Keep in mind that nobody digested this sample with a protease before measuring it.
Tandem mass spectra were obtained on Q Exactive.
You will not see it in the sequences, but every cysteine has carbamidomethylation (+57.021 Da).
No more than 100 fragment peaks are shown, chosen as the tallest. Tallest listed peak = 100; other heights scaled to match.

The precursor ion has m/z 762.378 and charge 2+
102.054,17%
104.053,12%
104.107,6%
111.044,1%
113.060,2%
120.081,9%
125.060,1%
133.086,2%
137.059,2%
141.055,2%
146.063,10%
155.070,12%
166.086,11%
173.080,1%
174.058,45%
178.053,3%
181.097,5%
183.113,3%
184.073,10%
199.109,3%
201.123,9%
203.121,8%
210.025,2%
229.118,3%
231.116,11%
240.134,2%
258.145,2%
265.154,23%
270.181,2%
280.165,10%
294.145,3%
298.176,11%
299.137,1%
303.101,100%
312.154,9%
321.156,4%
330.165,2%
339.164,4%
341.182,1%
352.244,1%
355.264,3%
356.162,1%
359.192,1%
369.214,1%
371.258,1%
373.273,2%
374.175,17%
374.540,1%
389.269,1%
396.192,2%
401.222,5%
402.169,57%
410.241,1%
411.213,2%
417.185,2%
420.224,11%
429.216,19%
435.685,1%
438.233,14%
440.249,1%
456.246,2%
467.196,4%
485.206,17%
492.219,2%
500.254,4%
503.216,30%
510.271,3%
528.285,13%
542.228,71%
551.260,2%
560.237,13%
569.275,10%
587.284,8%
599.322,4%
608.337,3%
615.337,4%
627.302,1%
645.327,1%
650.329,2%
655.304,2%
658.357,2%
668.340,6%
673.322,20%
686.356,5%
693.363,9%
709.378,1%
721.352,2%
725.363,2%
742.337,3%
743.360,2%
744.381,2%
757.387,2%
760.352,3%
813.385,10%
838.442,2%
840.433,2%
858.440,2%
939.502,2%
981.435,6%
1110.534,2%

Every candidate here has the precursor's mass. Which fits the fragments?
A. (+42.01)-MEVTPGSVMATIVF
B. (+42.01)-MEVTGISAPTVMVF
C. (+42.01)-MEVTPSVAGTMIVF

Option: B; peptide: (+42.01)-MEVTGISAPTVMVF. The matched b and y ions number 6 for A, 11 for B and 6 for C.

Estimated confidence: 0.99
Peak assignments: 303.10 is b_2 | 542.23 is b_5-H2O | 402.17 is b_3 | 174.06 is b_1 | 503.22 is b_4 | 265.15 is y_2 | 673.32 is b_6 | 429.22 is internal PTVM | 374.18 is a_3 | 102.05 is immonium E | 485.21 is b_4-H2O | 560.24 is b_5 | 528.29 is internal PTVMV | 104.05 is immonium M | 231.12 is internal VM | 166.09 is y_1 | 298.18 is internal PTV | 146.06 is a_1 | 813.39 is b_8-H2O | 280.17 is internal PTV-H2O | 120.08 is immonium F | 201.12 is internal VT | 312.15 is internal EVT-H2O | 693.36 is y_6 | 203.12 is internal VM-CO | 181.10 is internal PT-H2O | 742.34 is b_7-H2O | 760.35 is b_7 | 183.11 is internal VT-H2O | 199.11 is internal PT | 229.12 is internal EV | 330.17 is internal EVT | 240.13 is internal VTG-H2O | 258.15 is internal VTG | 396.19 is y_3 | 645.33 is a_6 | 369.21 is internal ISAP | 359.19 is internal TGIS